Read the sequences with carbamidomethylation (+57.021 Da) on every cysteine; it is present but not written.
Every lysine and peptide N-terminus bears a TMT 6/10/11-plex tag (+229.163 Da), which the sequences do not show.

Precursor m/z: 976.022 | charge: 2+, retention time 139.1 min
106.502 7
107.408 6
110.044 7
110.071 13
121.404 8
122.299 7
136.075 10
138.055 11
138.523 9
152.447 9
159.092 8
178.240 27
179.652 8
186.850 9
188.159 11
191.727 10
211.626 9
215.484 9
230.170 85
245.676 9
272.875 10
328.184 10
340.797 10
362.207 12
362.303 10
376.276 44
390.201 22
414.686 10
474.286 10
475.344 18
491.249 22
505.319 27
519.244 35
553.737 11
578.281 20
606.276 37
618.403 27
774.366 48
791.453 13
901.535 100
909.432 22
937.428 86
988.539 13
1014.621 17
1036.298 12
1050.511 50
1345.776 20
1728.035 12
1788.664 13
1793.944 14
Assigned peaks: 376.276 y1; 505.319 y2; 618.403 y3; 901.535 y5; 1014.621 y6; 1345.776 y9; 390.201 b1; 519.244 b2; 606.276 b3; 774.366 b5; 937.428 b6; 1050.511 b7; 362.207 a1; 491.249 a2; 578.281 a3; 909.432 a6; 136.075 Y immonium; 159.092 W immonium; 230.170 tag ion
Likeliest peptide: CESPAYLPWLEK, high, 99%
Molecular formula: C85[13C]8H141N17[15N]2O24S; Monoisotopic mass: 1950.0327 Da; Explained intensity: 67%; Bond coverage: 9 of 11; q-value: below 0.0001; Protein's organism: Felis catus; Neutral mass: 1950.029 Da; Order not fixed by the main ion series: P4-A5, P8-W9

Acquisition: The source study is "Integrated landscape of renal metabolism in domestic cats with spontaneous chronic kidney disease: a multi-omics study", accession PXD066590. Origin (species): Felis catus. Recorded for this sample: material: kidney medulla. Protein digestion was performed with trypsin. Mass spectrometer: Orbitrap Fusion Lumos.